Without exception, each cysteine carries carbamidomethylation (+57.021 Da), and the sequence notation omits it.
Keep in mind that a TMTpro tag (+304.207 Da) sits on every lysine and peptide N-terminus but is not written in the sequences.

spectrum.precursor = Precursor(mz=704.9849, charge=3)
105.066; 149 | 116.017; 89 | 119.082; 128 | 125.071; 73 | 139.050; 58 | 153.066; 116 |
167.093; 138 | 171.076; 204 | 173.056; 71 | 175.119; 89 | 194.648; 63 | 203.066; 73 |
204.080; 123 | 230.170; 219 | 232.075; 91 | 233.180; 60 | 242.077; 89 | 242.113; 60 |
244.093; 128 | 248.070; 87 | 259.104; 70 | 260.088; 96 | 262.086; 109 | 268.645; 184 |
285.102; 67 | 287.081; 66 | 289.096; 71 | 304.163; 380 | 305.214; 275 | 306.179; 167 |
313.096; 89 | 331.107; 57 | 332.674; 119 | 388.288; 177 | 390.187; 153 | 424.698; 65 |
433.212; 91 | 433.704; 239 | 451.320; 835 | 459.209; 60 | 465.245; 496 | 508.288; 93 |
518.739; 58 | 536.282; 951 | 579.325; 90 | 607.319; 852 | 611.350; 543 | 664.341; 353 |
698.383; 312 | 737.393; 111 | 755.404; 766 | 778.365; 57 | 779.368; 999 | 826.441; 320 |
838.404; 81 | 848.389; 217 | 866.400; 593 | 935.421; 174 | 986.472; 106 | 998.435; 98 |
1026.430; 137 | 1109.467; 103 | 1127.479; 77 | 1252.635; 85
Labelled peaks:
173.056 → internal-GD
203.066 → internal-DS
204.080 → internal-CA-CO
232.075 → internal-CA
242.077 → internal-GDS-H2O
244.093 → internal-AGD
248.070 → internal-SC
260.088 → internal-GDS
262.086 → internal-CT
289.096 → internal-CAG
305.214 → intact tag
306.179 → y2^2
451.320 → y1
465.245 → b1
508.288 → a2
536.282 → b2
579.325 → a3
607.319 → b3
611.350 → y2
664.341 → b4
698.383 → y3
737.393 → y4-H2O
755.404 → y4
779.368 → b5
826.441 → y5
838.404 → a6
848.389 → b6-H2O
866.400 → b6
986.472 → y6
998.435 → a7
1026.430 → b7
1109.467 → b8-H2O
1127.479 → b8
Possible identities:
- CAAGDSCTCAGSCK, probability 0.99
Theoretical neutral mass: 2111.9354 Da
Intensity explained: 72%
Cleavages seen: 13 of 13
Species: Homo sapiens
Cleavage: one end was not made by the enzyme
Residues whose order the peaks leave open: none

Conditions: Sample source (organism): Homo sapiens. Recorded for this sample: strain: PC3; fraction: 7. Digestion of the proteins employed trypsin. The mass spectrometer used was Q Exactive, with HCD as the fragmentation method.